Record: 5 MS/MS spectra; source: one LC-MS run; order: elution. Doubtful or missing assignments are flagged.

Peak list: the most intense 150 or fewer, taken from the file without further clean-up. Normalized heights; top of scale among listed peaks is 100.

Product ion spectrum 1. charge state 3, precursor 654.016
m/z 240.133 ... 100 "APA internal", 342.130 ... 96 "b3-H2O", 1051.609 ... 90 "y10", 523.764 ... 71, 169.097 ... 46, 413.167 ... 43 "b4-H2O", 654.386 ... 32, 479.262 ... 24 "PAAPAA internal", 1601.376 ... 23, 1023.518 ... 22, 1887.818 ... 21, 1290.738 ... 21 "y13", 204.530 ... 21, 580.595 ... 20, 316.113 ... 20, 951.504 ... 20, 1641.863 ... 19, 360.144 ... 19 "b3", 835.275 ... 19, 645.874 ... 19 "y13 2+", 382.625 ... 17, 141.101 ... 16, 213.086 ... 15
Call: [Acetyl]-SETAPAAPAAPAPAEKTPIK
Conf.: 60%
Next best: something unlisted (40%)

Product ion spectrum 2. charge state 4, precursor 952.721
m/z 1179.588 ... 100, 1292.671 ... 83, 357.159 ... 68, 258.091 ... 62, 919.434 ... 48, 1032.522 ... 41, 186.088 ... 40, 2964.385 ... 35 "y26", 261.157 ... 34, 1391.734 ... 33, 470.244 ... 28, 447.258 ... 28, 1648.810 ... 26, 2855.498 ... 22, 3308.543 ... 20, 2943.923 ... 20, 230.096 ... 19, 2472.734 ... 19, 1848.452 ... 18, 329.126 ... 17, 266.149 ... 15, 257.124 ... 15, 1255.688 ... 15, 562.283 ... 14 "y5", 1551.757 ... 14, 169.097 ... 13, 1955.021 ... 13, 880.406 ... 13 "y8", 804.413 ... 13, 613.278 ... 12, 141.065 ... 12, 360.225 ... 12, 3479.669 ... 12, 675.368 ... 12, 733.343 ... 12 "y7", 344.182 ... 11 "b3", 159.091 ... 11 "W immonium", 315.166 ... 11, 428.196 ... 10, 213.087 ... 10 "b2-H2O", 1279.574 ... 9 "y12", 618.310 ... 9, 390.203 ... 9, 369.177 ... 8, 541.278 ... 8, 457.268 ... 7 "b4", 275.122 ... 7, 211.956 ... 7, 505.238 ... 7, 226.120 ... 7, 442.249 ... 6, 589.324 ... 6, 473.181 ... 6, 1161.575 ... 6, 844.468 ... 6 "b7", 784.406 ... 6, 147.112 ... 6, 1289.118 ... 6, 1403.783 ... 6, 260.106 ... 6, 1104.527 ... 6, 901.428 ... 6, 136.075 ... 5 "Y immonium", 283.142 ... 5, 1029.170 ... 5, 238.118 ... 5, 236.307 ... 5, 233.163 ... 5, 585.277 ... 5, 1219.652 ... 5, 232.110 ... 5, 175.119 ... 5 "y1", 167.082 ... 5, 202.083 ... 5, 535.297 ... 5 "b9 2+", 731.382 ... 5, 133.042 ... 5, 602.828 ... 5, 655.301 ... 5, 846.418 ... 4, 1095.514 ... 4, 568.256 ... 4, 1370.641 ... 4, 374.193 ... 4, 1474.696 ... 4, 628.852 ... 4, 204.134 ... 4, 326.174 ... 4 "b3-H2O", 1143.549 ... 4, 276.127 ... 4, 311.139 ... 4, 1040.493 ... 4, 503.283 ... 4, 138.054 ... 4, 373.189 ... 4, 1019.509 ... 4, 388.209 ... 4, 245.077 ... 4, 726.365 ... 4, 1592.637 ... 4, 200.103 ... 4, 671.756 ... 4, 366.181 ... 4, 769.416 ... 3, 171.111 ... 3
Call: [Acetyl]-STLLIHHPQYAWLQDLGLREDNEGVFNGSWGGR
Conf.: 90%
Next best: none close
PTMs: acetylation on the N-terminus | Elemental formula: C171H251N49O51 | Monoisotopic mass: 3806.8554 Da | Matched intensity: 11% | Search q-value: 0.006
Looks chimeric with: ANAPC[Carbamidomethyl]VIFIDELDSVGGK (2+), giving y1 147.112; b2 186.088; y2 204.134; b3 257.124; y3 261.157; y4 360.225; y5 447.258; b6 613.278; y7 675.368; b7 726.365; y8 804.413; y9 919.434; y10 1032.522; y11 1179.588; y12 1292.671; y13 1391.734

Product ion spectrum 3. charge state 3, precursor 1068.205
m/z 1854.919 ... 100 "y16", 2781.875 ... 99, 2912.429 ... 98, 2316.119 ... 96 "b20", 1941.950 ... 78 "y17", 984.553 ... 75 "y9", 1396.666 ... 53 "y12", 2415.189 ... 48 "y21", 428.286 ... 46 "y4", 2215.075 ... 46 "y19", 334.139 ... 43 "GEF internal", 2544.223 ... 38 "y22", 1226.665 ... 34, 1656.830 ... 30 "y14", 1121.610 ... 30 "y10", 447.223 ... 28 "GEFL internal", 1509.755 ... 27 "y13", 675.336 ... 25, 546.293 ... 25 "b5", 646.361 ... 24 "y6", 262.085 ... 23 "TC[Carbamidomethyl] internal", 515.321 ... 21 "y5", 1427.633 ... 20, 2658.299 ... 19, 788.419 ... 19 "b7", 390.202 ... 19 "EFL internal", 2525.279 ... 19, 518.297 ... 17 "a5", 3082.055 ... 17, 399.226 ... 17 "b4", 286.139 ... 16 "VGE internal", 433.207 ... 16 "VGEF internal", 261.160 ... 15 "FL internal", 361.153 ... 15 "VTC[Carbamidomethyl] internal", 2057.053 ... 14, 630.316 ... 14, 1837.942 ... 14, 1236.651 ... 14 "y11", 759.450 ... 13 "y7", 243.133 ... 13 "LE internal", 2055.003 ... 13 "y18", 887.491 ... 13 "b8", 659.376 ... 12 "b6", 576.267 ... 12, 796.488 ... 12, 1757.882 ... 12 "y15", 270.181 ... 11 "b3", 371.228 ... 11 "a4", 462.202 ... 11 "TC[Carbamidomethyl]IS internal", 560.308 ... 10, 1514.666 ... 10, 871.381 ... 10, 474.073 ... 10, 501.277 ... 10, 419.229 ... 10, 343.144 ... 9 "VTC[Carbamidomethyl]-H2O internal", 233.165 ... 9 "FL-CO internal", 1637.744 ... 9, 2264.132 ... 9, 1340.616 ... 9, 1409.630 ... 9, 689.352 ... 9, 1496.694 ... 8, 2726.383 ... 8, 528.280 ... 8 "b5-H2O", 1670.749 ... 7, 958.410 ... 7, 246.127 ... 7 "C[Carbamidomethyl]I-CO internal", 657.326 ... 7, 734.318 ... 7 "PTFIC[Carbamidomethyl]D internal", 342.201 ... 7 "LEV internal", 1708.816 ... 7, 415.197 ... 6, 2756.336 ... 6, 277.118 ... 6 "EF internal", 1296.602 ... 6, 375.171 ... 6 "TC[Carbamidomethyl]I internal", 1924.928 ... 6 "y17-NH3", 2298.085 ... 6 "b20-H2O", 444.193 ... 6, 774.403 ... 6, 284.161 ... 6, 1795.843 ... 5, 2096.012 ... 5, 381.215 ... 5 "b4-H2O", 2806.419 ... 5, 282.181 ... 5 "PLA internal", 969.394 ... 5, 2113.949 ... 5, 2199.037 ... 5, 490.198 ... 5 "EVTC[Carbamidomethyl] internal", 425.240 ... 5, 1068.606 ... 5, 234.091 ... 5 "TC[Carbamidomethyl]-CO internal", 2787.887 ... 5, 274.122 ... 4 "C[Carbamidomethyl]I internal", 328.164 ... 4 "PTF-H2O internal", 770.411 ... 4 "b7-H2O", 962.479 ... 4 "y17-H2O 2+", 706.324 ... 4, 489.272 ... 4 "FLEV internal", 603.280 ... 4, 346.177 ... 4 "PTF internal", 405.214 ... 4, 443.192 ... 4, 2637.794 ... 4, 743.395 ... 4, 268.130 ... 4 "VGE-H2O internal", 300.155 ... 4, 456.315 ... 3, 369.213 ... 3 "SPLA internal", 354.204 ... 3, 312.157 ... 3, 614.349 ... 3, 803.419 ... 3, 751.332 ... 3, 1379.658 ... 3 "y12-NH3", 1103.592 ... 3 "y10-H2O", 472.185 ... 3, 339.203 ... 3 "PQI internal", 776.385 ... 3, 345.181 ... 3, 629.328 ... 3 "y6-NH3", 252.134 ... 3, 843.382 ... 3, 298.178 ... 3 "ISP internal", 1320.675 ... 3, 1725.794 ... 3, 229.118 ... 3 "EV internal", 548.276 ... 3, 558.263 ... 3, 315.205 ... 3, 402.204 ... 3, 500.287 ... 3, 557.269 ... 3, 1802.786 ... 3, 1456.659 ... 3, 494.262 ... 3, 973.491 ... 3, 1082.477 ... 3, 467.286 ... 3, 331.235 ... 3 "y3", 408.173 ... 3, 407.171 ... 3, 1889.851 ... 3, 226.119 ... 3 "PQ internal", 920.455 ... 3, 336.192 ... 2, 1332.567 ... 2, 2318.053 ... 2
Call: LVGEFLEVTC[Carbamidomethyl]ISPTFIC[Carbamidomethyl]DHPQIMSPLAK
Conf.: 99%
Next best: none close
PTMs: carbamidomethylation on C10 and carbamidomethylation on C17 | Elemental formula: C144H228N34O42S3 | Monoisotopic mass: 3201.5913 Da | Matched intensity: 62% | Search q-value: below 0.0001

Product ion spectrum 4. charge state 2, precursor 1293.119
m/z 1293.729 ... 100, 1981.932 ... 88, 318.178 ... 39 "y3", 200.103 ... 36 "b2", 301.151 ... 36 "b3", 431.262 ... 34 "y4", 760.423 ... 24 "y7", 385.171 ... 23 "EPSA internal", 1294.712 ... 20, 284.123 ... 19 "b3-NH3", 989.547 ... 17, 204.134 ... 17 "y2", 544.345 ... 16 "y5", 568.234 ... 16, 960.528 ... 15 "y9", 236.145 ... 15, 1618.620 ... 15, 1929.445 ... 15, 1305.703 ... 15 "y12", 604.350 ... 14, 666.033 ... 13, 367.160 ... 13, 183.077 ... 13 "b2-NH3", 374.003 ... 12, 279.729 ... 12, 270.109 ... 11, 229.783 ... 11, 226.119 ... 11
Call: AQTSSEPSAEEYTLMSIDTIINGK
Conf.: 90%
Next best: none close
PTMs: none | Elemental formula: C109H177N27O43S | Monoisotopic mass: 2584.2214 Da | Matched intensity: 43% | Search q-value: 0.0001

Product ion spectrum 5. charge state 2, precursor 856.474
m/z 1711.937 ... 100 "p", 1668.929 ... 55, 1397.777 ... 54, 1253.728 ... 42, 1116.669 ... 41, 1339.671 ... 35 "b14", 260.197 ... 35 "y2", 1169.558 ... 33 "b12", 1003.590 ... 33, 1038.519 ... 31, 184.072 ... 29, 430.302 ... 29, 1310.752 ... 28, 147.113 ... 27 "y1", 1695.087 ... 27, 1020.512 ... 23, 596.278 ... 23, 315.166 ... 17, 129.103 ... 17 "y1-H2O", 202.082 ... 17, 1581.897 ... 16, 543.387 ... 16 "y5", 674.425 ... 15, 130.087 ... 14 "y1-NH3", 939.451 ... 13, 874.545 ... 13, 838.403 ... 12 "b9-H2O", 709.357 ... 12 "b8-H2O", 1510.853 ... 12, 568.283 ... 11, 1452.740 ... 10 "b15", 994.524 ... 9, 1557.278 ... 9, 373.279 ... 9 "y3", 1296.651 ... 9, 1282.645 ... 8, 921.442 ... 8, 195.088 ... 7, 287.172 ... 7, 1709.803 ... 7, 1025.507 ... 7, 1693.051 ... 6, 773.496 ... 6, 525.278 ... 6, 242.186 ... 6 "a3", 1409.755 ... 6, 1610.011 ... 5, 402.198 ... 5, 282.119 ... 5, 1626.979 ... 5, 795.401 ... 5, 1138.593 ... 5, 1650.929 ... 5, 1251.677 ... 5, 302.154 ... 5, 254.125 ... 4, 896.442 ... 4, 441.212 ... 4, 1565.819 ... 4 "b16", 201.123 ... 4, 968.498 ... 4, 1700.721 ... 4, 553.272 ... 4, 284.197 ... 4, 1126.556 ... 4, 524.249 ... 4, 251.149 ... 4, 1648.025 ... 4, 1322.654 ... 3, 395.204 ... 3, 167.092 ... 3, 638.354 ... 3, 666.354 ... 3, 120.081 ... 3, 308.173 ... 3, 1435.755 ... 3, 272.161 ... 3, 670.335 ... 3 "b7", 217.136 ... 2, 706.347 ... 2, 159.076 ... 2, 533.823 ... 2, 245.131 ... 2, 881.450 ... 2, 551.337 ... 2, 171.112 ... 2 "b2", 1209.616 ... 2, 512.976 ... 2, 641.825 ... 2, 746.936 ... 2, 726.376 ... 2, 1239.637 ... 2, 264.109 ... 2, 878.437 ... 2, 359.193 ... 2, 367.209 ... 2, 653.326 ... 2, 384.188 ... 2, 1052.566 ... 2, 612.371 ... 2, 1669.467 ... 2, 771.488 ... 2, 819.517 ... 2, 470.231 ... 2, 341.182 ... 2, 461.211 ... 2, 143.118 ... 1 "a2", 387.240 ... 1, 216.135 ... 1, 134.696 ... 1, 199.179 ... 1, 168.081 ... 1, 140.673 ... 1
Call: GLVEGVDGEVVDVAILK
Conf.: 85%
Next best: something unlisted (15%)
PTMs: none | Elemental formula: C76H130N18O26 | Monoisotopic mass: 1710.9404 Da | Matched intensity: 30% | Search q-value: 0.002

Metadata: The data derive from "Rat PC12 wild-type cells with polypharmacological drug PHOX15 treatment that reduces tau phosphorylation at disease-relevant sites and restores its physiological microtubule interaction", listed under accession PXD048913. Species sampled: Rattus norvegicus. The protease used was trypsin. Mass spectrometer: Q Exactive.